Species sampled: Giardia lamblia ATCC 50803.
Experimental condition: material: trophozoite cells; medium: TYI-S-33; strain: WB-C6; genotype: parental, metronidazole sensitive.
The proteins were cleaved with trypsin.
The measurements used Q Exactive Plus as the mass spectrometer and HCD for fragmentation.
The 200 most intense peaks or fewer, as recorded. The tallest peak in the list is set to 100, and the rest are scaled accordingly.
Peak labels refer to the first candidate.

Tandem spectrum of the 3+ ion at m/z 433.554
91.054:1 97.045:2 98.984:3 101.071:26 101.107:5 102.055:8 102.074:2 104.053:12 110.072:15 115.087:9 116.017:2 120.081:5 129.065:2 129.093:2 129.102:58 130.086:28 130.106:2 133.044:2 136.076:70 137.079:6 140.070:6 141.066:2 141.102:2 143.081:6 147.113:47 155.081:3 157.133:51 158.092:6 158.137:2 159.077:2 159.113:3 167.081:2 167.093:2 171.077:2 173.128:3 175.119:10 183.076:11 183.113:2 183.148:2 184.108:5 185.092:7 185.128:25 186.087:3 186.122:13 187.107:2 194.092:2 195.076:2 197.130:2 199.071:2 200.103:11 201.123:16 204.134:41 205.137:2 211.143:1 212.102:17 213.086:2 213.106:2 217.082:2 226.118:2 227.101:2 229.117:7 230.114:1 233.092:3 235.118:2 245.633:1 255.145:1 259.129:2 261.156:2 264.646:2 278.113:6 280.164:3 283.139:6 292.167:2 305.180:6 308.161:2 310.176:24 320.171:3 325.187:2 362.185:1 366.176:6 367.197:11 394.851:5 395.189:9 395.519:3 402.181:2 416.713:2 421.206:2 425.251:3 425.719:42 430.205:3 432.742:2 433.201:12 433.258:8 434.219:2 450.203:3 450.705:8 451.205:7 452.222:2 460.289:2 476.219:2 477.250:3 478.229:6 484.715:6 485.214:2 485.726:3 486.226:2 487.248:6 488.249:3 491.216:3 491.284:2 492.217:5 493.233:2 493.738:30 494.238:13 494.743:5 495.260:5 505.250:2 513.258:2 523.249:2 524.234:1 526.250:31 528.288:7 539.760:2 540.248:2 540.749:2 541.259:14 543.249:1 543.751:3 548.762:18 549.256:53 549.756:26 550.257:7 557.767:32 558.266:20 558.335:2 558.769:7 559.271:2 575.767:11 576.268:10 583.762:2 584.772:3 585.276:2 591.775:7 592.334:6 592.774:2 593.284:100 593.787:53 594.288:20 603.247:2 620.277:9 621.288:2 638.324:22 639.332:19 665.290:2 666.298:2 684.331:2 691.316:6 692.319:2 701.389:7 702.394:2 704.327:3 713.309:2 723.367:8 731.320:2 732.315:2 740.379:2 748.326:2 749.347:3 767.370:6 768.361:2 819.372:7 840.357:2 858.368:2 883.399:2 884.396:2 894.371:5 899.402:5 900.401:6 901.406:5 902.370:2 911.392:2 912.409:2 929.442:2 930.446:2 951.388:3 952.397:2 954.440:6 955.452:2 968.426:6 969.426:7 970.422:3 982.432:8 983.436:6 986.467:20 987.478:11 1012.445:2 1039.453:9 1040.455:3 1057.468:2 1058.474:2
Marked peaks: 593.284 is y10++ | 136.076 is imm. Y | 129.102 is y1-H2O+ | 593.787 is y10++ M+1 | 549.256 is y9-NH3++ | 157.133 is a2+ | 147.113 is y1+ | 204.134 is y2+ | 557.767 is y9++ | 493.738 is y8++ | 130.086 is y1-NH3+ | 101.071 is imm. Q | 549.756 is y9-NH3++ M+1 | 185.128 is b2+ | 986.467 is y8+ | 594.288 is y10++ M+2 | 558.266 is y9++ M+1 | 548.762 is y9-H2O++ | 186.122 is y2-H2O+ | 494.238 is y8++ M+1 | 367.197 is y3+ | 200.103 is int. AQ | 987.478 is y8+ M+1 | 558.769 is y9++ M+2 | 550.257 is y9-NH3++ M+2 | 478.229 is y4-NH3+ | 158.092 is int. QG-CO | 137.079 is imm. Y M+1 | 494.743 is y8++ M+2 | 101.107 is imm. K | 492.217 is int. GYRD | 495.260 is y4+ | 186.087 is int. QG | 320.171 is int. YR | 584.772 is y10-NH3++ | 187.107 is y2-NH3+ | 205.137 is y2+ M+1 | 585.276 is y10-NH3++ M+1 | 158.137 is a2+ M+1 | 930.446 is y7+ M+1 | 929.442 is y7+ | 102.074 is imm. Q M+1 | 505.250 is int. QGYR | 130.106 is y1-H2O+ M+1 | 559.271 is y9++ M+3
Candidates, best first: {"IAQGYRDQYGK": "99%"}
Modifications: none; Elemental formula: C57H87N17O18; Bonds covered: 8 of 10; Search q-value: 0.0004; Neutral mass: 1297.640 Da; Order taken from the database: Y5-D7